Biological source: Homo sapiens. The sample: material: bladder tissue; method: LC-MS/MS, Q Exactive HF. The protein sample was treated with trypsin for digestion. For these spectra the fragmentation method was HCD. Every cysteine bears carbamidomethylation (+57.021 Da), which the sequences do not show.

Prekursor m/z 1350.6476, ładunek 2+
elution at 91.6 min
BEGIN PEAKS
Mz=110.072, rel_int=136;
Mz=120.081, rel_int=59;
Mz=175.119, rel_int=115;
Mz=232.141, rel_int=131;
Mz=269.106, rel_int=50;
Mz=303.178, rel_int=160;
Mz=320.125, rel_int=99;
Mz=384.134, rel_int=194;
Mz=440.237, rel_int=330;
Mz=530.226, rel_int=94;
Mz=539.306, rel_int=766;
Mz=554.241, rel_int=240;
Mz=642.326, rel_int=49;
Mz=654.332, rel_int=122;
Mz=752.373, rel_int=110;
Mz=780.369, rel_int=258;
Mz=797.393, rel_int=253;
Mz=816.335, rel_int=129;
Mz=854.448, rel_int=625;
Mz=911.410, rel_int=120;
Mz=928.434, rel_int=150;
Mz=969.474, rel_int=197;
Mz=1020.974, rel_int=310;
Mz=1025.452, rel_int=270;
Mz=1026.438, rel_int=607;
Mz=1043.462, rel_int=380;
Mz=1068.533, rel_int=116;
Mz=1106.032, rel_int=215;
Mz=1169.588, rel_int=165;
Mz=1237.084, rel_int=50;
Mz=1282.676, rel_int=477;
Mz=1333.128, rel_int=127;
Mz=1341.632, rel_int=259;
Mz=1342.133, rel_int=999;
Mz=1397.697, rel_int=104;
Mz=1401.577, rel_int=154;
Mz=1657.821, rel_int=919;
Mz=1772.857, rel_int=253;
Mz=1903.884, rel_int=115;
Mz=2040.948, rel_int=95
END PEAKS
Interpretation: QVFDGLHMDPYDLTVDSLDVHAGR (highly likely)
Modified residues: none
Formula: C118H178N32O39S
Monoisotopic mass: 2699.2650 Da
Precursor mass error: +5.8 ppm
Intensity explained: 94%
Bonds covered: 18 of 23
Protein match: AMP deaminase 3 (AMPD3, Q01432)
Residues: 357-380
Species: Homo sapiens
Residues the ladder does not order: Q1-V2, F3-D4, G5-L6, P10-Y11, S17-L18
Labelled peaks: 175.119 = y1, 232.141 = y2, 303.178 = y3, 440.237 = y4, 539.306 = y5, 654.332 = y6, 854.448 = y8, 969.474 = y9, 1068.533 = y10, 1169.588 = y11, 1282.676 = y12, 1397.697 = y13, 1657.821 = y15, 1772.857 = y16, 1903.884 = y17, 2040.948 = y18, 1020.974 = y18²⁺, 1106.032 = y20²⁺, 1237.084 = y22²⁺, 797.393 = b7, 928.434 = b8, 1043.462 = b9, 530.226 = b5-NH3, 642.326 = b6-H2O, 780.369 = b7-NH3, 911.410 = b8-NH3, 1025.452 = b9-H2O, 1026.438 = b9-NH3, 1401.577 = b12-NH3, 1341.632 = precursor-H2O²⁺, 1342.133 = precursor-NH3²⁺, 269.106 = int. HM, 320.125 = int. FDG, 384.134 = int. HMD, 110.072 = imm. H, 120.081 = imm. F